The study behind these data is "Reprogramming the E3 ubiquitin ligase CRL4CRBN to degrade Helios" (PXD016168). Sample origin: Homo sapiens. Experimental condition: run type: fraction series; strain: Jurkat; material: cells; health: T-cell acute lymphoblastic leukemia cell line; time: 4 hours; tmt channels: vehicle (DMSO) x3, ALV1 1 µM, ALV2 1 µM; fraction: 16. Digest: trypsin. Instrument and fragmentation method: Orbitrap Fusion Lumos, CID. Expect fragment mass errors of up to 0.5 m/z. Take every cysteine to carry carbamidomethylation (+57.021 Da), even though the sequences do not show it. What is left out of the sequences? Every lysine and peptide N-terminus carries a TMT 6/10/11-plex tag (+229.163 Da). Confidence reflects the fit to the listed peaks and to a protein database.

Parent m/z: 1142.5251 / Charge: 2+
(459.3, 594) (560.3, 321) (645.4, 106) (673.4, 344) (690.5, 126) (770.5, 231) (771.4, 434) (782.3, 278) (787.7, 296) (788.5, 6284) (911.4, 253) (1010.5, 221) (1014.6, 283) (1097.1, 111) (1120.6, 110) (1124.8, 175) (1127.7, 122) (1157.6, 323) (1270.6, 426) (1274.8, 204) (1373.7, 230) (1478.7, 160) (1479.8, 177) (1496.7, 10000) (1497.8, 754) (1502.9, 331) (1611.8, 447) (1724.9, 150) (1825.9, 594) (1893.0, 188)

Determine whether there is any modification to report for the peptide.
No.

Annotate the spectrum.
y6 782.3, y7 +E 911.4, y8 +V 1010.5, y9 +F 1157.6, y10 +L 1270.6, y12 +PE 1496.7, y13 +D 1611.8, y14 +L 1724.9, y15 +T 1825.9, b2 +ND 459.3, b3 +T 560.3, b4 +L 673.4, b5 +D 788.5, b7 +PE 1014.6, b8 +L 1127.7, b9 +F 1274.8, b10 +V 1373.7, b11 +E 1502.9, b14 +CTE 1893.0, y12-18 1478.7, b5-18 770.5, b5-17 771.4, a4 645.4, y12 13C 1497.8

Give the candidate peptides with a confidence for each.
NDTLDPELFVECTECGR (very high)

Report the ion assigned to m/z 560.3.
m/z 560.3 is assigned as b3, that is, the first 3 residues (NDT), charge 1+.

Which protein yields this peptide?
Histone acetyltransferase p300 (EP300, Q09472), residues 1236 to 1252.